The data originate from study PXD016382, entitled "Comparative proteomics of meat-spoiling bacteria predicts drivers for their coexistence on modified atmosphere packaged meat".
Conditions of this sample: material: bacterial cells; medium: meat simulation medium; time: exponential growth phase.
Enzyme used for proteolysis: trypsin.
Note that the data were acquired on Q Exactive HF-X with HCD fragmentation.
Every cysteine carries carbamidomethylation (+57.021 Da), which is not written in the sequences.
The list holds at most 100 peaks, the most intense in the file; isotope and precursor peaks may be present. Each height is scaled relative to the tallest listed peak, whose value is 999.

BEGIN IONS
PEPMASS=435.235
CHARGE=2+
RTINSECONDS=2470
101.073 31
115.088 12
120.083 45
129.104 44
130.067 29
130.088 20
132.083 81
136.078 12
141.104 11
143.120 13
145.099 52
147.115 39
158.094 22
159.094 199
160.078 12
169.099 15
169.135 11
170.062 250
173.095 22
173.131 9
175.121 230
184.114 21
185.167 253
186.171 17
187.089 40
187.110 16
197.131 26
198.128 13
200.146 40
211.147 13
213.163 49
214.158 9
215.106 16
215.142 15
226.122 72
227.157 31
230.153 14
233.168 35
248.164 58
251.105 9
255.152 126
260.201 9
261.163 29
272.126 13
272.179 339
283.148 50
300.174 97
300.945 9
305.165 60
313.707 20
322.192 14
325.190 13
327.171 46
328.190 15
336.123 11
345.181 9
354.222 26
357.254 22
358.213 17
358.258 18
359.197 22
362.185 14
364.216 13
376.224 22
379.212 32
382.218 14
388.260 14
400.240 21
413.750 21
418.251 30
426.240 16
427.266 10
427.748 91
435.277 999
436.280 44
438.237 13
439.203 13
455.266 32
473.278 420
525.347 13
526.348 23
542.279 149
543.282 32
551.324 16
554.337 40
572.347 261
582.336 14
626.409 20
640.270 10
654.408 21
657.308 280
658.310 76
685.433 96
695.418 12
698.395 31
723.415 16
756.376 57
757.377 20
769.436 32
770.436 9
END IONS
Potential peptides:
1) LVDYGFR - very high, 99%
PTMs: none
Calculated monoisotopic mass: 868.4443 Da
Share of listed intensity explained: 23%
Backbone bonds with an ion: 6 of 6
Ion assignments: 120.08 (imm F); 136.08 (imm Y); 158.09 (y1-17); 175.12 (y1); 185.17 (a2); 186.17 (a2 13C); 213.16 (b2); 305.17 (y2-17); 322.19 (y2); 328.19 (b3); 336.12 (internal-DYG); 362.19 (y3-17); 379.21 (y3); 542.28 (y4); 543.28 (y4 13C); 657.31 (y5); 658.31 (y5 13C); 756.38 (y6); 757.38 (y6 13C)